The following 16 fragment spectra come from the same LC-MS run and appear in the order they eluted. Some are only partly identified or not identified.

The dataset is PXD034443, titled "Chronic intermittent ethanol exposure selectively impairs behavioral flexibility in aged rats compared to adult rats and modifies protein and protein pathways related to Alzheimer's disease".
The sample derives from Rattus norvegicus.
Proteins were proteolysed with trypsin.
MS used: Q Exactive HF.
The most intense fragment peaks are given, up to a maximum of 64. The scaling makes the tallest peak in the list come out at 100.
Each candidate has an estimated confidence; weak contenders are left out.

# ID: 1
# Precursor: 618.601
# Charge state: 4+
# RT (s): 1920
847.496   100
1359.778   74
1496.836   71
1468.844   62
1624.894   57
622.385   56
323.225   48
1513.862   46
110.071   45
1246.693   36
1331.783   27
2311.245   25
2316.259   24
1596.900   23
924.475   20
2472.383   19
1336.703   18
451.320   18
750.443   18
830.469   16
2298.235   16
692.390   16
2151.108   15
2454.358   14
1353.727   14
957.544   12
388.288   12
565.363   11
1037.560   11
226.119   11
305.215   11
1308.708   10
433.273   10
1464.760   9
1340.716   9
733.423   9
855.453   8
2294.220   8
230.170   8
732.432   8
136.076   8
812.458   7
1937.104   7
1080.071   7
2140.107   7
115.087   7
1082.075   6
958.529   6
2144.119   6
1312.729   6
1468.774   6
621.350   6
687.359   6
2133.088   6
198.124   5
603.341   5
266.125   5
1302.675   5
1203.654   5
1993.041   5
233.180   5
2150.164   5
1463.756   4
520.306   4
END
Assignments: no assignments
Possible sequences: none found

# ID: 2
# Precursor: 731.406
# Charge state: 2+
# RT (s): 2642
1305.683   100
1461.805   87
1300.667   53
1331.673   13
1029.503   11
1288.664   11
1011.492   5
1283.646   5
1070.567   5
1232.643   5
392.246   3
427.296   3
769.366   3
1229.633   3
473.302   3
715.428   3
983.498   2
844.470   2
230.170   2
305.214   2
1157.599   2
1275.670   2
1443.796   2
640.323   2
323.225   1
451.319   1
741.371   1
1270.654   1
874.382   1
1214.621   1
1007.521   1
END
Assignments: {"y1": 451.319, "y3": 715.428, "y4": 844.470, "y6": 1070.567, "b1": 392.246, "b6": 1011.492, "a6": 983.498, "prec": 1461.805, "tag ion": 305.214}
Possible sequences:
- (tmtpro)-SPEELEK(tmtpro) plus a sodium ion in place of a proton (+21.982 Da), site not determined [less likely]
- (tmtpro)-SPEEIEK(tmtpro) with a sodium ion in place of a proton (+21.982 Da); the site is not settled [less likely]
Mass alone cannot separate the I and L versions.

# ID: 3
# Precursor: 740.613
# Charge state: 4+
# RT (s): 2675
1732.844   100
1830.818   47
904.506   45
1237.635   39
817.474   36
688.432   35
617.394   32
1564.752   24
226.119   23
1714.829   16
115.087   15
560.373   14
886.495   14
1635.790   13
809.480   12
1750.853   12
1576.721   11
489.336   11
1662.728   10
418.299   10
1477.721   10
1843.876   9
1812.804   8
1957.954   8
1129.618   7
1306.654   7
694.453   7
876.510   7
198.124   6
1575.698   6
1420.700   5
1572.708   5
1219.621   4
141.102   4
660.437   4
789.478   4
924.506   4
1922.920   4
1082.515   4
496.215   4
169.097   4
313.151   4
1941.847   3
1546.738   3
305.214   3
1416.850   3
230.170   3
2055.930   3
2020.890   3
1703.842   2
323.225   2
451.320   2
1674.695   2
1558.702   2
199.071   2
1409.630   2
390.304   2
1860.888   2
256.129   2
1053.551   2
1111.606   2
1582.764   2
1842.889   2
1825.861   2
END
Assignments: {"y1": 451.320, "y3": 694.453, "y4": 809.480, "y5": 924.506, "y6": 1053.551, "y8": 1237.635, "y11": 1575.698, "y12": 1662.728, "y14": 1830.818, "y16": 2055.930, "b1": 418.299, "b2": 489.336, "b3": 560.373, "b4": 617.394, "b5": 688.432, "b6": 817.474, "b7": 904.506, "b9": 1129.618, "y8-H2O": 1219.621, "y9-H3PO4": 1306.654, "y10-H3PO4": 1420.700, "y11-H3PO4": 1477.721, "y12-H3PO4": 1564.752, "y13-H3PO4": 1635.790, "y14-H3PO4": 1732.844, "y14-H2O": 1812.804, "y15-H3PO4": 1860.888, "y15-NH3": 1941.847, "y16-H3PO4": 1957.954, "b7-H2O": 886.495, "b9-H2O": 1111.606, "a1": 390.304, "a5": 660.437, "a6": 789.478, "a7": 876.510, "int(PA-CO)": 141.102, "int(PA)": 169.097, "int(PQ-CO)": 198.124, "int(PQ)": 226.119, "int(PAS)": 256.129, "int(SPQ)": 313.151, "tag ion": 305.214}
Possible sequences:
- (tmtpro)-LAAGAESPQPASGNS(ph)PSEDDRSK(tmtpro) [almost certain]

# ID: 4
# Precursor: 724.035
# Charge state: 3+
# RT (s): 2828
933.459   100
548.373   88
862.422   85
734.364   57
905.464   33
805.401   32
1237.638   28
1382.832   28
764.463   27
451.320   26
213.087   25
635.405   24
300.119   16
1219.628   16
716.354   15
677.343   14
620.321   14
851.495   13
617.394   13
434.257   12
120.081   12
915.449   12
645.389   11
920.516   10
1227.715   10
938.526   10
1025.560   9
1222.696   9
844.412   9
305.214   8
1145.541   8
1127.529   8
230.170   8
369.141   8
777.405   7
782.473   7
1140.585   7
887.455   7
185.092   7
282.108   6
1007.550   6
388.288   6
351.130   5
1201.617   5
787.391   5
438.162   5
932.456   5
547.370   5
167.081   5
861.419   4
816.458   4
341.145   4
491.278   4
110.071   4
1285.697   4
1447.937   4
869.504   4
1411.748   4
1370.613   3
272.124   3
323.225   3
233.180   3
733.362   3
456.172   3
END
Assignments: {"y1": 451.320, "y2": 548.373, "y3": 635.405, "y4": 782.473, "y5": 851.495, "y6": 938.526, "y7": 1025.560, "y8": 1140.585, "y9": 1237.638, "b1": 434.257, "b2": 491.278, "b3": 620.321, "b4": 677.343, "b5": 734.364, "b6": 805.401, "b7": 862.422, "b8": 933.459, "b10": 1145.541, "y3-H2O": 617.394, "y4-H2O": 764.463, "y6-H2O": 920.516, "y7-H2O": 1007.550, "y9-H2O": 1219.628, "b5-H2O": 716.354, "b6-H2O": 787.391, "b7-H2O": 844.412, "b8-H2O": 915.449, "b10-H2O": 1127.529, "b13-H2O": 1370.613, "a6": 777.405, "a8": 905.464, "int(SP-H2O)": 167.081, "int(SP)": 185.092, "int(PD)": 213.087, "int(PDS-H2O)": 282.108, "int(PDS)": 300.119, "int(GAPD)": 341.145, "int(PDSSS(-h2o))": 456.172, "Imm-F": 120.081, "tag ion": 305.214}
Possible sequences:
- (tmtpro)-EGEGGAGAPDSSS(-h2o)FSPK(tmtpro) [about even]
- (tmtpro)-EGEGGAGAPDSS(-h2o)SFSPK(tmtpro) [about even]
The doubt is over which residue is modified.

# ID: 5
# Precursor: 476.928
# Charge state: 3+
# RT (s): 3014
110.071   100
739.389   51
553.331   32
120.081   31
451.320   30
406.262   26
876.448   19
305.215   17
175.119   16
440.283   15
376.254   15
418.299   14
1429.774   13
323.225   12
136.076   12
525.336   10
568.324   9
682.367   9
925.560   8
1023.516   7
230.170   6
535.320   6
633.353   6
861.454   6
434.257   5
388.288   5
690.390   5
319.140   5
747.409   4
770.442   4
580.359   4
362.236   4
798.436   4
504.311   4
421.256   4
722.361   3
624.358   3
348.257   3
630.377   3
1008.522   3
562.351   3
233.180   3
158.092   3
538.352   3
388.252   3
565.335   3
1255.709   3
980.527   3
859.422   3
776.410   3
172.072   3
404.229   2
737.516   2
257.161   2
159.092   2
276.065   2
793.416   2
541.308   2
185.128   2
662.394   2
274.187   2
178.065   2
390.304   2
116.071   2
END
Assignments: {"y1": 175.119, "y2": 274.187, "y3": 421.256, "y4": 568.324, "y5": 682.367, "y6": 739.389, "y7": 876.448, "y8": 1023.516, "b1": 406.262, "b2": 553.331, "b3": 690.390, "b4": 747.409, "b5": 861.454, "b6": 1008.522, "y1-NH3": 158.092, "y2-NH3": 257.161, "y3-NH3": 404.229, "y6-NH3": 722.361, "y7-NH3": 859.422, "b2-H2O": 535.320, "a2": 525.336, "a3": 662.394, "a6": 980.527, "int(GN)": 172.072, "int(GNF)": 319.140, "Imm-H": 110.071, "Imm-F": 120.081, "tag ion": 305.215}
Possible sequences:
- (tmtpro)-TFHGNFFVR [almost certain]

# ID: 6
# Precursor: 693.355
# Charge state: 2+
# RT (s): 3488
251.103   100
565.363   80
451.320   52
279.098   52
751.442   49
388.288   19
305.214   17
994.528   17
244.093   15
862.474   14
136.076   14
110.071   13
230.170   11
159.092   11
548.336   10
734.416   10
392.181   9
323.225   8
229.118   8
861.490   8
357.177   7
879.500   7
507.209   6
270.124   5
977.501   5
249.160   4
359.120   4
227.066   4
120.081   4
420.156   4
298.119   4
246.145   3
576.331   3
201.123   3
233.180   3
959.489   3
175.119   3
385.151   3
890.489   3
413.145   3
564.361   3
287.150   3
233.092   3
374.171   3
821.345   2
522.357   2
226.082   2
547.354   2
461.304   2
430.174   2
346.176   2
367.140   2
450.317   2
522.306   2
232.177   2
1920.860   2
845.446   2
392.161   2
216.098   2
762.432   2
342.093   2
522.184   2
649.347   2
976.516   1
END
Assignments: {"y1": 451.320, "y2": 565.363, "y3": 751.442, "y4": 879.500, "y5": 994.528, "b2": 279.098, "b3": 392.181, "b4": 507.209, "b6": 821.345, "y2-H2O": 547.354, "y2-NH3": 548.336, "y3-NH3": 734.416, "y4-H2O": 861.490, "y4-NH3": 862.474, "y5-H2O": 976.516, "y5-NH3": 977.501, "b3-H2O": 374.171, "a2": 251.103, "int(ID-CO)": 201.123, "int(DQ-CO)": 216.098, "int(ID)": 229.118, "int(DQ)": 244.093, "int(IDQ)": 357.177, "int(DQW)": 430.174, "Imm-Y": 136.076, "Imm-W": 159.092, "tag ion": 305.214}
Possible sequences:
- DYIDQWNK(tmtpro) [almost certain]

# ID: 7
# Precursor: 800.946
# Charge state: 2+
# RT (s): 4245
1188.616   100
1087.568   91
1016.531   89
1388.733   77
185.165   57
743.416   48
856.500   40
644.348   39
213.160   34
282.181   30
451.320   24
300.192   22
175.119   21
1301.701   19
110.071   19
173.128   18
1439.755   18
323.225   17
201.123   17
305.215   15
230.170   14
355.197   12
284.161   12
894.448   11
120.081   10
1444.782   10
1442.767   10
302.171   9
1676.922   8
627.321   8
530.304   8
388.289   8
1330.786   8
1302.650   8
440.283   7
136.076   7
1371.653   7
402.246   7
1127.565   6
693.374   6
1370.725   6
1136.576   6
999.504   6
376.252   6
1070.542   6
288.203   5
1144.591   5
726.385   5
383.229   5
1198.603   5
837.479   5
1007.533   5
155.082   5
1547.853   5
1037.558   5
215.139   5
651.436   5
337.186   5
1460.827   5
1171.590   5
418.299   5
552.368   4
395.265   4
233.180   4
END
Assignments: {"y1": 175.119, "y2": 288.203, "y3": 402.246, "y4": 530.304, "y5": 644.348, "y6": 743.416, "y7": 856.500, "y8": 1016.531, "y9": 1087.568, "y10": 1188.616, "y11": 1301.701, "y12": 1388.733, "b2": 213.160, "b3": 300.192, "y5-NH3": 627.321, "y6-NH3": 726.385, "y8-NH3": 999.504, "y9-NH3": 1070.542, "y10-NH3": 1171.590, "y12-H2O": 1370.725, "b3-H2O": 282.181, "b4-H2O": 395.265, "a2": 185.165, "int(IS-CO)": 173.128, "int(IS)": 201.123, "int(LT)": 215.139, "int(SLT-H2O)": 284.161, "int(SLT)": 302.171}
Possible sequences:
- VISLTAC(cam)LVNQNLR [almost certain]

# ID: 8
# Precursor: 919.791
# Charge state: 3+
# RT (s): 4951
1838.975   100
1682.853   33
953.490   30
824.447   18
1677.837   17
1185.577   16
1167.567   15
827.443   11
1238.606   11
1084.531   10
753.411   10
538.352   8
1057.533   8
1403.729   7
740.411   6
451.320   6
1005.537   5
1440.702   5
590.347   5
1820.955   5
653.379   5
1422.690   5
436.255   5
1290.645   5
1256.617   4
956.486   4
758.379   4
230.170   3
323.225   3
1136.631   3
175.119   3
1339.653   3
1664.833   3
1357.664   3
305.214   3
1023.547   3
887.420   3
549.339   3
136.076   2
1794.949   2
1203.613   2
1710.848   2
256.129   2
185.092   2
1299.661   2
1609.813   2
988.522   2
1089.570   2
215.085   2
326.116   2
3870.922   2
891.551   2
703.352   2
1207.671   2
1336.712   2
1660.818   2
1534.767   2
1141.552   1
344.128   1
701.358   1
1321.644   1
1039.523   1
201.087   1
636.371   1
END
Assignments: {"y1": 451.320, "y2": 538.352, "y3": 653.379, "y4": 740.411, "y5": 827.443, "y6": 956.486, "y7": 1057.533, "y9": 1299.661, "b3": 590.347, "b4": 753.411, "b5": 824.447, "b6": 953.490, "b7": 1084.531, "b8": 1185.577, "b9": 1256.617, "b10": 1357.664, "y7-H2O": 1039.523, "b8-H2O": 1167.567, "b9-H2O": 1238.606, "b10-H2O": 1339.653, "b11-H2O": 1440.702, "int(AE)": 201.087, "Imm-Y": 136.076, "tag ion": 305.214}
Possible sequences:
- (tmtpro)-GLDYAEMTATTLETESSN(deam)SK(tmtpro) [almost certain]

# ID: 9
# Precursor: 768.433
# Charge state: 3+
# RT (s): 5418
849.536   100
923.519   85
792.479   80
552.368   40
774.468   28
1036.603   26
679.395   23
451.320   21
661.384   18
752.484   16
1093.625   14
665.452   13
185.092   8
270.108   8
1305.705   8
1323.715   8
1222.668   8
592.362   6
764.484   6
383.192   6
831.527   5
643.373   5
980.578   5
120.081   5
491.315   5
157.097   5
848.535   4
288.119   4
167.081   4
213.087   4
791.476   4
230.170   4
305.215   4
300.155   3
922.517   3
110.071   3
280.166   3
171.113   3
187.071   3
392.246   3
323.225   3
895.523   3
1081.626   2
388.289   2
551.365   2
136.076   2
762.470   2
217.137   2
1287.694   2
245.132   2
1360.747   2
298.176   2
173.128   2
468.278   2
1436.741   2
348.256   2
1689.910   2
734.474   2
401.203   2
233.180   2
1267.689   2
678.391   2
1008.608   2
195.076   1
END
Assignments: {"y1": 451.320, "y2": 552.368, "y3": 665.452, "y4": 752.484, "y5": 849.536, "y6": 980.578, "y7": 1081.626, "y9": 1267.689, "b1": 392.246, "b2": 491.315, "b3": 592.362, "b4": 679.395, "b5": 792.479, "b6": 923.519, "b7": 1036.603, "b8": 1093.625, "b9": 1222.668, "b10": 1323.715, "y4-H2O": 734.474, "y5-H2O": 831.527, "b4-H2O": 661.384, "b5-H2O": 774.468, "b10-H2O": 1305.705, "b11-H2O": 1436.741, "a5": 764.484, "a6": 895.523, "a7": 1008.608, "int(PS-CO)": 157.097, "int(PS-H2O)": 167.081, "int(LG)": 171.113, "int(PS)": 185.092, "int(GE)": 187.071, "int(LM-CO)": 217.137, "int(LM)": 245.132, "int(GET-H2O)": 270.108, "int(PSI-H2O)": 280.166, "int(GET)": 288.119, "int(PSI)": 298.176, "int(LGE)": 300.155, "int(LGET)": 401.203, "tag ion": 305.215}
Possible sequences:
- (tmtpro)-SVTSLMLGETMPSITK(tmtpro) [almost certain]

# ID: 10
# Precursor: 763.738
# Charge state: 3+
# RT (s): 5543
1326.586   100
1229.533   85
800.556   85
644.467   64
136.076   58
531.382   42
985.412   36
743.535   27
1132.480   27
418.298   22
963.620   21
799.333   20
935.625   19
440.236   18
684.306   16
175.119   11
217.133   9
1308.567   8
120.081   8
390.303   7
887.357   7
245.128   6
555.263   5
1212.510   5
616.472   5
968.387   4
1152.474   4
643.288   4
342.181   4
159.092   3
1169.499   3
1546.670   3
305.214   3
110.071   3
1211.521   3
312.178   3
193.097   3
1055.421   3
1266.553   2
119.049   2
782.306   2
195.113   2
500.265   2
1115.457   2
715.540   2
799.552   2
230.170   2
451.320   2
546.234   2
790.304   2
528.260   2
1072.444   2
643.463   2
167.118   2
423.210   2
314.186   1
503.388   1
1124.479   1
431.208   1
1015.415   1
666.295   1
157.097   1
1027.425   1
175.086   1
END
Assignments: {"y1": 175.119, "y2": 312.178, "y3": 440.236, "y4": 555.263, "y5": 684.306, "y6": 799.333, "y7": 985.412, "y8": 1132.480, "y9": 1229.533, "y10": 1326.586, "y12": 1546.670, "b1": 418.298, "b2": 531.382, "b3": 644.467, "b4": 743.535, "b5": 800.556, "b6": 963.620, "y3-NH3": 423.210, "y5-H2O": 666.295, "y6-NH3": 782.306, "y7-NH3": 968.387, "y8-NH3": 1115.457, "y9-H2O": 1211.521, "y9-NH3": 1212.510, "y10-H2O": 1308.567, "a1": 390.303, "a2": 503.388, "a3": 616.472, "a4": 715.540, "a6": 935.625, "int(VG)": 157.097, "int(PP-CO)": 167.118, "int(PP)": 195.113, "int(PF-CO)": 217.133, "int(PF)": 245.128, "int(PPF)": 342.181, "int(PFW)": 431.208, "int(PPFW)": 528.260, "int(PFWD)": 546.234, "int(PPFWD)": 643.288, "int(PFWDED)": 790.304, "Imm-H": 110.071, "Imm-F": 120.081, "Imm-Y": 136.076, "Imm-W": 159.092, "tag ion": 305.214}
Possible sequences:
- (tmtpro)-ILLVGYPPFWDEDQHR [almost certain]

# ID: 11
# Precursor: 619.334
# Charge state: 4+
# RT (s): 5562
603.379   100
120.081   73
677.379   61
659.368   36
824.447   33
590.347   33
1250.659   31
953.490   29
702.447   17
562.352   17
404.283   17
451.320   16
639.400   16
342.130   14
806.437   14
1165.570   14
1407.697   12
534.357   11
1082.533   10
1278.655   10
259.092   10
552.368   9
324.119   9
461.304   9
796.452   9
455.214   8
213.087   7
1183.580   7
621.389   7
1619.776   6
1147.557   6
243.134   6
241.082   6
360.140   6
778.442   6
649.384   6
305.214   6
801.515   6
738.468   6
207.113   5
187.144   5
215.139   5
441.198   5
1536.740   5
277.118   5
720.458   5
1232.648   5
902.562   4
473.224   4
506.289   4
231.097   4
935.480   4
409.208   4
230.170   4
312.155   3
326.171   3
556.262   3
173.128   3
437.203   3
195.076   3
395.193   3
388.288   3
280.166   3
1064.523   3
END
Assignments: {"y1": 451.320, "y2": 552.368, "y3": 639.400, "y4": 738.468, "b1": 404.283, "b2": 461.304, "b3": 590.347, "b4": 677.379, "b5": 824.447, "b6": 953.490, "b7": 1082.533, "b8": 1165.570, "b9": 1278.655, "b10": 1407.697, "b11": 1536.740, "y2-H2O": 534.357, "y3-H2O": 621.389, "y4-H2O": 720.458, "b4-H2O": 659.368, "b5-H2O": 806.437, "b6-H2O": 935.480, "b7-H2O": 1064.523, "b8-H2O": 1147.557, "b12-H2O": 1619.776, "a3": 562.352, "a4": 649.384, "a5": 796.452, "a9": 1250.659, "int(ET(-h2o)-H2O)": 195.076, "int(ET(-h2o))": 213.087, "int(LE-CO)": 215.139, "int(ET)": 231.097, "int(EE-H2O)": 241.082, "int(LE)": 243.134, "int(EE)": 259.092, "int(FE)": 277.118, "int(EET(-h2o)-H2O)": 324.119, "int(ET(-h2o)L)": 326.171, "int(EET(-h2o))": 342.130, "int(EET)": 360.140, "int(EET(-h2o)L)": 455.214, "int(LEET)": 473.224, "Imm-F": 120.081, "tag ion": 305.214}
Possible sequences:
- (tmtpro)-VGESFEET(-h2o)LEETVVSTK(tmtpro) [about even]
- (tmtpro)-VGESFEETLE(-h2o)ETVVSTK(tmtpro) [less likely]
- (tmtpro)-VGESFEETLEET(-h2o)VVSTK(tmtpro) [less likely]
The doubt is over which residue is modified.

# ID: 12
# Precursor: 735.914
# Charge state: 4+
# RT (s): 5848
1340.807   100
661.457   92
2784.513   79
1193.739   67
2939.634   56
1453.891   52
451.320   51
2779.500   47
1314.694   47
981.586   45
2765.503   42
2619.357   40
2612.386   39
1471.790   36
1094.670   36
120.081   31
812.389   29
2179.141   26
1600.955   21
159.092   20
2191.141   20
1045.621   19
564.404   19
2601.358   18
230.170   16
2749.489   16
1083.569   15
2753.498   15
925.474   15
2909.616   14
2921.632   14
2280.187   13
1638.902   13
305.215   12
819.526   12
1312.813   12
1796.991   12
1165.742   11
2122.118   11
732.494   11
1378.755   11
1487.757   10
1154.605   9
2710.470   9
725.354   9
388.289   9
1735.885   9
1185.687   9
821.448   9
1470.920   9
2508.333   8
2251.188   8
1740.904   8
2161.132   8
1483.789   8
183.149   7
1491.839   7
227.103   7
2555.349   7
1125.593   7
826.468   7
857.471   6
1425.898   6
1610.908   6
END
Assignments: {"y1": 451.320, "y2": 564.404, "y3": 661.457, "y4": 732.494, "y5": 819.526, "y7": 1083.569, "y8": 1154.605, "y10": 1487.757, "b3": 981.586, "b4": 1094.670, "b5": 1193.739, "b6": 1340.807, "b7": 1453.891, "b8": 1600.955, "b12": 2122.118, "b14": 2280.187, "b13-H2O": 2191.141, "a5": 1165.742, "a6": 1312.813, "a7": 1425.898, "Imm-F": 120.081, "Imm-W": 159.092, "tag ion": 305.215}
Possible sequences:
- (tmtpro)-K(tmtpro)EDLVFIFWAPESAPLK(tmtpro) + a calcium ion in place of two protons (+37.947 Da) (site open) [highly likely]

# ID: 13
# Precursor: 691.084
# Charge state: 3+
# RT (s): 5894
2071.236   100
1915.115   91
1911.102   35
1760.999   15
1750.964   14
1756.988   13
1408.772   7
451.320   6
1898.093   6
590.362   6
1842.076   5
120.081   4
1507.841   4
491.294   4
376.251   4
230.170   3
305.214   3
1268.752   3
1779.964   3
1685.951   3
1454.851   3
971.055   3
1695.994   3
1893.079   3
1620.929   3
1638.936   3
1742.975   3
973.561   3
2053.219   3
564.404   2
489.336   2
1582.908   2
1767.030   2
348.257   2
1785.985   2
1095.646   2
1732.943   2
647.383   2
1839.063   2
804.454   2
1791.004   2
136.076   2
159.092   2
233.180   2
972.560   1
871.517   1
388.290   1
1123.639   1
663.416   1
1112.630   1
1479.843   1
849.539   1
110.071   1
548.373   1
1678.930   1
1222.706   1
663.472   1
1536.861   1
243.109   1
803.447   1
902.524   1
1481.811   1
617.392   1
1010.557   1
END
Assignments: no assignments
Possible sequences: none found

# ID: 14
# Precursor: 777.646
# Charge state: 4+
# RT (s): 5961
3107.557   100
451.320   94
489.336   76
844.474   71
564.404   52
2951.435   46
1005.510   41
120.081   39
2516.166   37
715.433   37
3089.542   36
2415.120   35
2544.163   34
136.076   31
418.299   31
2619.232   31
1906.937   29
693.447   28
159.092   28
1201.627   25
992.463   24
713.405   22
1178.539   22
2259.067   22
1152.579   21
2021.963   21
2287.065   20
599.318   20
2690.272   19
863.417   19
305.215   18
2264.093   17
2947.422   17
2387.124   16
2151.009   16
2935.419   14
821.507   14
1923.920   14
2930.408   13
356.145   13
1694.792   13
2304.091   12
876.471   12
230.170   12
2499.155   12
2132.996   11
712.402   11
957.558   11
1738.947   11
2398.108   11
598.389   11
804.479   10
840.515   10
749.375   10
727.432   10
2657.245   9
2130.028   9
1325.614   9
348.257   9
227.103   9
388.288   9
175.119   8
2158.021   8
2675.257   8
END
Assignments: {"y1": 451.320, "y2": 564.404, "y3": 693.447, "y4": 821.507, "y11": 1694.792, "y13": 1906.937, "y14": 2021.963, "y15": 2151.009, "y16": 2264.093, "y19": 2619.232, "y20": 2690.272, "b1": 418.299, "b2": 489.336, "b4": 715.433, "b5": 844.474, "b6": 957.558, "b8": 1201.627, "b14": 1923.920, "b16": 2158.021, "b17": 2287.065, "b18": 2415.120, "b19": 2544.163, "b20": 2657.245, "y4-NH3": 804.479, "y15-H2O": 2132.996, "b18-NH3": 2398.108, "a16": 2130.028, "a17": 2259.067, "a18": 2387.124, "a19": 2516.166, "prec": 3107.557, "int(PE)": 227.103, "int(PEE)": 356.145, "Imm-F": 120.081, "tag ion": 305.215}
Possible sequences:
- (tmtpro)-LAPEELEDLVQNTEFSEQELK(tmtpro) with a calcium ion in place of two protons (+37.947 Da) (unlocalised) [highly likely]

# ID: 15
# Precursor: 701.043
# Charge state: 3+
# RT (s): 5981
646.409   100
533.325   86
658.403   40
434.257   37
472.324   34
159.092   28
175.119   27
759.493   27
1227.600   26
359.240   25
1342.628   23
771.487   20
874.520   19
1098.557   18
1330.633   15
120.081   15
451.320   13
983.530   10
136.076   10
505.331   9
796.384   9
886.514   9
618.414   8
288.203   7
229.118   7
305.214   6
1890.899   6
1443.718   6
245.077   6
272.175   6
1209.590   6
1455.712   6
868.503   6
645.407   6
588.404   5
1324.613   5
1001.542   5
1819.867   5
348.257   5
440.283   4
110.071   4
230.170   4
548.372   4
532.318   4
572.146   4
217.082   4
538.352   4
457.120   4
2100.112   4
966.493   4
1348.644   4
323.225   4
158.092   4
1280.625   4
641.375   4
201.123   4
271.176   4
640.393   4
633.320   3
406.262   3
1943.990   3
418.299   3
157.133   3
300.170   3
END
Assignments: {"y1": 175.119, "y2": 288.203, "y3": 359.240, "y4": 472.324, "y5": 658.403, "y6": 771.487, "y7": 886.514, "y8": 1001.542, "y9": 1098.557, "y10": 1227.600, "y11": 1342.628, "y12": 1455.712, "b1": 434.257, "b2": 533.325, "b3": 646.409, "b4": 759.493, "b5": 874.520, "b9": 1330.633, "b10": 1443.718, "y1-NH3": 158.092, "y2-NH3": 271.176, "y5-NH3": 641.375, "y7-H2O": 868.503, "y8-H2O": 983.530, "y10-H2O": 1209.590, "y11-H2O": 1324.613, "a1": 406.262, "a2": 505.331, "a3": 618.414, "int(LD-CO)": 201.123, "int(DE-CO)": 217.082, "int(LD)": 229.118, "int(DE)": 245.077, "int(LW-CO)": 272.175, "int(LW)": 300.170, "int(DED(-h2o)D)": 457.120, "Imm-W": 159.092, "tag ion": 305.214}
Possible sequences:
- (tmtpro)-EVLLDED(-h2o)DDLWIALR [about even]
- (tmtpro)-EVLLDEDD(-h2o)DLWIALR [less likely]
- (tmtpro)-EVLLDEDDD(-h2o)LWIALR [less likely]
The doubt is over which residue is modified.

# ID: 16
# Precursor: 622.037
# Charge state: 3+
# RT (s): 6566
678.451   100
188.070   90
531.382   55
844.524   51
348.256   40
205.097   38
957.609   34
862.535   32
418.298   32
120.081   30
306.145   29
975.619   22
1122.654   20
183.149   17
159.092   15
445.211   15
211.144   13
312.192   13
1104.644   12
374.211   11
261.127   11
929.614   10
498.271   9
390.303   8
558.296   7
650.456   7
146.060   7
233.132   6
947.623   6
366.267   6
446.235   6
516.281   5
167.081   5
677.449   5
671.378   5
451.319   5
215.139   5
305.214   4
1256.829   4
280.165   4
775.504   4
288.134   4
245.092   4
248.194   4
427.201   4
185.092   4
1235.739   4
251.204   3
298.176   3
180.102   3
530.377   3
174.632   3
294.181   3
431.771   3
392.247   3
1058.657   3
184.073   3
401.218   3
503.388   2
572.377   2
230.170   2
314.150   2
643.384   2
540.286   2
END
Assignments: {"y1": 205.097, "y2": 306.145, "y4": 516.281, "b1": 418.298, "b2": 531.382, "b3": 678.451, "b4": 775.504, "b5": 862.535, "b6": 975.619, "b7": 1122.654, "b8": 1235.739, "y2-H2O": 288.134, "y3-H2O": 401.218, "y4-H2O": 498.271, "b5-H2O": 844.524, "b6-H2O": 957.609, "b7-CH4SO": 1058.657, "b7-H2O": 1104.644, "a1": 390.303, "a2": 503.388, "a3": 650.456, "a6": 947.623, "int(PS-H2O)": 167.081, "int(LP-CO)": 183.149, "int(PS)": 185.092, "int(LP)": 211.144, "int(LT)": 215.139, "int(IM(ox)-CO)": 233.132, "int(IM(ox))": 261.127, "int(PSI-H2O)": 280.165, "int(PLT-H2O)": 294.181, "int(PSI)": 298.176, "int(PLT)": 312.192, "int(IM(ox)L)": 374.211, "int(PSIM(ox))": 445.211, "int(PSIM(ox)L)": 558.296, "int(PSIM(ox)LL)": 671.378, "Imm-F": 120.081, "Imm-W": 159.092, "tag ion": 305.214}
Possible sequences:
- (tmtpro)-IIFPSIM(ox)LLPLTW [almost certain]